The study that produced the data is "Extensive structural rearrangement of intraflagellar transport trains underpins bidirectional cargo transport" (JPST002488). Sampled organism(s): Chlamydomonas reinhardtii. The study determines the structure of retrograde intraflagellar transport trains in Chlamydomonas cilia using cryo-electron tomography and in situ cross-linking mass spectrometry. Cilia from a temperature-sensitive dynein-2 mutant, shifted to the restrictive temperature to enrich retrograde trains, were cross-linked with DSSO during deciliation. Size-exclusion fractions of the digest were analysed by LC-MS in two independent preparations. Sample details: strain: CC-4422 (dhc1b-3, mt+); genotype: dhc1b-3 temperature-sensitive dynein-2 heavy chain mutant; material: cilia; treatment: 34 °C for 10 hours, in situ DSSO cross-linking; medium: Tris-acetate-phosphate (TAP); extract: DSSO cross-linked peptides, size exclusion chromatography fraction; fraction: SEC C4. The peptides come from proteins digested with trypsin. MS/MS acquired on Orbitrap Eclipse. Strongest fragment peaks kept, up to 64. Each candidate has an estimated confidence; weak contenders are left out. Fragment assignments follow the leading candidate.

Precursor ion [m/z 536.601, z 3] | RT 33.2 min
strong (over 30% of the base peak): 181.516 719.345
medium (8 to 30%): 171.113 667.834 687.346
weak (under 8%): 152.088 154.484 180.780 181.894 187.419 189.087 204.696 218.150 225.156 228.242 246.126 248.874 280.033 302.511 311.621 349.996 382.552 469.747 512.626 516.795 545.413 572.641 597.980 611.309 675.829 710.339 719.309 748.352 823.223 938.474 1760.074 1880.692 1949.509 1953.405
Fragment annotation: 218.150 is y2 +AK | 611.309 is y11^2 | 675.829 is y12^2 +E | 719.345 is y13^2 +S | 171.113 is b2 +AV | 687.346 is y13-64^2 | 710.339 is y13-18^2
Peptide: AVSEQLRGEM[+15.9949]AAMAK
ID confidence: possible
Alternative assignments: AVSEQLRGEMAAM[+15.9949]AK [unlikely]
Species: Chlamydomonas reinhardtii